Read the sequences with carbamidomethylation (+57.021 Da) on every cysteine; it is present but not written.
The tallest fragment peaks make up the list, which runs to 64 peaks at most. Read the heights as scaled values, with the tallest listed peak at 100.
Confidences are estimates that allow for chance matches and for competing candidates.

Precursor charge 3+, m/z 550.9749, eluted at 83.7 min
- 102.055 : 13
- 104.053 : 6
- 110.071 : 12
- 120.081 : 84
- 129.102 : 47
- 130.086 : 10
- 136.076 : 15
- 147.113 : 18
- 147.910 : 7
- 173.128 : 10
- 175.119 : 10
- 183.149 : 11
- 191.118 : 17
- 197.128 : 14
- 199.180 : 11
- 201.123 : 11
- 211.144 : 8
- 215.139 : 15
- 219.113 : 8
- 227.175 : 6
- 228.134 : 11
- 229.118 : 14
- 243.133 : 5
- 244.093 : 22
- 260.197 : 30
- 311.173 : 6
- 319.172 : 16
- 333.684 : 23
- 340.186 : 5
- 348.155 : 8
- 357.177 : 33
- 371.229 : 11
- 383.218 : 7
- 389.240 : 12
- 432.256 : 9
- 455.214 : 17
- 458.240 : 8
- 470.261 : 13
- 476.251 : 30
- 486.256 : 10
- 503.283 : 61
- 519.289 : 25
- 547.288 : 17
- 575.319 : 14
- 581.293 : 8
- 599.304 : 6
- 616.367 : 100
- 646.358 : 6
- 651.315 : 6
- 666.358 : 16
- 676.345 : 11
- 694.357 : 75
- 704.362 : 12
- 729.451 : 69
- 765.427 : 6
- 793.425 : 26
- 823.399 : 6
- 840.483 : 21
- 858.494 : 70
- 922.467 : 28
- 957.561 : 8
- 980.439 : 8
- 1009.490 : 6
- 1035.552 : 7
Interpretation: AFKEAFVEILNELK (99%)
Modifications: none | Formula: C78H123N17O22 | Precursor mass error: +0.0 ppm | Explained intensity: 80% | Bond coverage: 11 of 13 | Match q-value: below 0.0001
Fragment assignments:
y5: 616.37
imm. F: 120.08
b6: 694.36
y7: 858.49
y6: 729.45
y4: 503.28
y1-H2O: 129.10
int(LNE): 357.18
b4: 476.25
y2: 260.20
b8: 922.47
b7: 793.43
a5: 519.29
int(NE): 244.09
y7-H2O: 840.48
y1: 147.11
a2: 191.12
b5: 547.29
a6: 666.36
int(EI-CO): 215.14
int(VE): 229.12
imm. E: 102.06
int(EILN): 470.26
y3: 389.24
int(VE-CO): 201.12
y3-H2O: 371.23
int(IL-CO): 199.18
b6-H2O: 676.35
int(LN): 228.13
y1-NH3: 130.09
y4-NH3: 486.26
y8: 957.56
int(EAF): 348.16
b2: 219.11
b4-H2O: 458.24
b9: 1035.55
int(IL): 227.18
a7: 765.43
int(EI): 243.13

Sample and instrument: The study covers Sulfurospirillum multivorans and Sulfurospirillum cavolei NBRC 109482. Sample conditions: material: cells; extract: crude extract, short SDS gel cleanup. Digestion enzyme: trypsin. Instrument: Orbitrap Fusion, HCD.